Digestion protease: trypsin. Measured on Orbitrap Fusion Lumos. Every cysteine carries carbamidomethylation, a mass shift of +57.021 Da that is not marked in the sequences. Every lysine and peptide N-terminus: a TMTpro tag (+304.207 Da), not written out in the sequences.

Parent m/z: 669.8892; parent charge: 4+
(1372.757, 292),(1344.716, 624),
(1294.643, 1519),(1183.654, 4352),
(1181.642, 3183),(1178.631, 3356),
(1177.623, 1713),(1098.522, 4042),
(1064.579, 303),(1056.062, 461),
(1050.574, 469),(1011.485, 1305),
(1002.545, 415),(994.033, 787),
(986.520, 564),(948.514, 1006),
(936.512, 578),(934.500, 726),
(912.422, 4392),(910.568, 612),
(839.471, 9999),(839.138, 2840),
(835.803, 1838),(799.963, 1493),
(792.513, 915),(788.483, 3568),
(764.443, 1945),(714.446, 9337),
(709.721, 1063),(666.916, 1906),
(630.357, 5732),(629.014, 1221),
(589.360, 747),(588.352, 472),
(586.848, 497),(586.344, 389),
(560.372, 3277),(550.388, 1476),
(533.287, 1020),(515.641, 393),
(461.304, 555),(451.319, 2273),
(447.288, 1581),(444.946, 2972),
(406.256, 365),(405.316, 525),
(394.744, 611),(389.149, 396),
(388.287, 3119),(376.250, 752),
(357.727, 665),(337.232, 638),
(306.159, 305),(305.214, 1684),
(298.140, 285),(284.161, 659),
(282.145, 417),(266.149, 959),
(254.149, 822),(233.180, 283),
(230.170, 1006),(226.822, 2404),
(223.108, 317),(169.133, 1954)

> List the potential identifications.
AALIDCLAPDRRVEIEVK 99%

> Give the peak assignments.
y1 (451.319), y2 (550.388), y4 (792.513), y8++ (666.916), y8+++ (444.946), y10+++ (515.641), y13+++ (630.357), y14++ (1002.545), b1 (376.250), b2 (447.288), b3 (560.372), b5 (788.483), b6 (948.514), b10 (1344.716), b14+++ (629.014), b16+++ (709.721), y10-NH3++ (764.443), y11-NH3++ (799.963), y13-NH3++ (936.512), y14-NH3++ (994.033), y15-NH3++ (1050.574), b14-NH3++ (934.500), int. IDC (389.149), tag ion (305.214)

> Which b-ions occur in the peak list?
b1, b2, b3, b5, b6, b10, b14 and b16.

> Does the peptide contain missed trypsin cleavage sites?
The sequence shows 2: after R11 and R12.

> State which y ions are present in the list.
y1, y2, y4, y8, y10, y13 and y14.

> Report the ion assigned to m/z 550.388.
m/z 550.388 is due to y2, that is, the last 2 residues (VK), charge 1+.